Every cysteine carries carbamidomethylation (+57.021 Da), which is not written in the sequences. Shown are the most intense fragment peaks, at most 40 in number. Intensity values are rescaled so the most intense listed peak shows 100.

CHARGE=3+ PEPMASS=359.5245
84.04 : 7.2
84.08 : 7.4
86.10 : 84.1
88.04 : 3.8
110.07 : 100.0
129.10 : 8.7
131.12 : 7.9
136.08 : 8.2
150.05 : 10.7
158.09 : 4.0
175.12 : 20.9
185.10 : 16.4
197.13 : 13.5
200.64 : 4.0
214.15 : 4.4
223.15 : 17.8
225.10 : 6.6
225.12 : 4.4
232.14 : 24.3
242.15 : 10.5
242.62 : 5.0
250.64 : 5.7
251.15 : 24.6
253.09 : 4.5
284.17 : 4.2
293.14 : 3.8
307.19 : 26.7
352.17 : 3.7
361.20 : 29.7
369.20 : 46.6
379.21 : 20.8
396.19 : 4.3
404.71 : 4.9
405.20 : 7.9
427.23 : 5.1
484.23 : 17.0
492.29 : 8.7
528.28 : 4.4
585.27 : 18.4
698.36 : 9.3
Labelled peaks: 175.12: y1+ +R | 232.14: y2+ +G | 369.20: y3+ +H | 185.10: y3++ | 484.23: y4+ +D | 242.62: y4++ | 585.27: y5+ +T | 293.14: y5++ | 698.36: y6+ +L | 251.15: b2+ +HL | 379.21: b3+ +Q | 492.29: b4+ +L | 158.09: y1-NH3+ | 404.71: y7-H2O++ | 405.20: y7-NH3++ | 361.20: b3-H2O+ | 223.15: a2+ | 214.15: internal LQ-CO | 225.10: internal DH-CO | 242.15: internal LQ | 253.09: internal DH | 84.04: imm(Q-NH3) | 86.10: imm(L/I) | 88.04: imm(D) | 110.07: imm(H)
Putative IDs:
1. HLQLTDHGR, probability 99%
Modifications: none
Explained intensity: 81%
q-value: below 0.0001
From protein: Mn-dependent transcriptional regulator (RAM_12290, A0A9R0U7T5)
Protein's organism: Amycolatopsis mediterranei
Precursor neutral mass: 1075.552 Da
Order taken from the database: H1-L2

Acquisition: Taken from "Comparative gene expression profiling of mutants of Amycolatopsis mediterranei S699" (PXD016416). This sample is of Amycolatopsis mediterranei S699 origin. Experimental condition: material: cells. Peptides were produced with trypsin as the protease. The measurements were made on Q Exactive.